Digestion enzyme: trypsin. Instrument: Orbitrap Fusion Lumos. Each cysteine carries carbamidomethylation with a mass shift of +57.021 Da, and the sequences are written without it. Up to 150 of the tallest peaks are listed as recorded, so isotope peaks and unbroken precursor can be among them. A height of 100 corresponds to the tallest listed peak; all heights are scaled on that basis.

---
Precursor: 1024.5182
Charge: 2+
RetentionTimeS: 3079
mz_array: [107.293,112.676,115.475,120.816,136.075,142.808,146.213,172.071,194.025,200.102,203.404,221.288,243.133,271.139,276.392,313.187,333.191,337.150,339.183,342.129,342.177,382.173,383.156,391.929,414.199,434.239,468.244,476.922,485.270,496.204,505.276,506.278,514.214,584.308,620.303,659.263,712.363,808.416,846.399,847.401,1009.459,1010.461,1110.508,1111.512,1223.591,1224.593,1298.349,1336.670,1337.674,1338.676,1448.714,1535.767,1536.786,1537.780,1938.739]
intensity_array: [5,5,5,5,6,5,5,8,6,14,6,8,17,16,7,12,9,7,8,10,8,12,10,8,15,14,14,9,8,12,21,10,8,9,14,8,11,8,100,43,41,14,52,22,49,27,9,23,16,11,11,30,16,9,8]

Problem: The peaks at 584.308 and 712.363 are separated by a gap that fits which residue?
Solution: The spacing comes out at 128.055. That corresponds to glutamine (Q), residue mass 128.059.

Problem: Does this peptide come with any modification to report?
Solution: Nope.

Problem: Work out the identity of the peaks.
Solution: 136.075 is imm. Y, 172.071 is internal NG, 200.102 is internal AQ, 243.133 is b2, 271.139 is internal NGV, 313.187 is internal AQL, 333.191 is y2, 342.129 is internal PED, 342.177 is internal NGVA, 414.199 is b4, 434.239 is y3, 505.276 is y4, 506.278 is y4 isotope, 514.214 is internal PEDAT, 584.308 is b6, 620.303 is y5, 712.363 is b7, 808.416 is b8-NH3, 846.399 is y7, 847.401 is y7 isotope, 1009.459 is y8, 1010.461 is y8 isotope, 1110.508 is y9, 1111.512 is y9 isotope, 1223.591 is y10, 1224.593 is y10 isotope, 1336.670 is y11, 1337.674 is y11 isotope, 1338.676 is y11 2nd isotope, 1535.767 is y13

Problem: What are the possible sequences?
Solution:
* IENGVAQLLTYPEDATWK (0.99)

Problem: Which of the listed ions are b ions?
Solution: b2, b4, b6 and b7.

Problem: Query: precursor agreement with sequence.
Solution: Referenced to the computed m/z of 1024.5204, the error is -2.1 ppm.

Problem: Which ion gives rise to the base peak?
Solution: Ion y7 is the peak at m/z 846.399: the last 7 residues (PEDATWK), charge 1+.

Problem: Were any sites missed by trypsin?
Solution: Zero.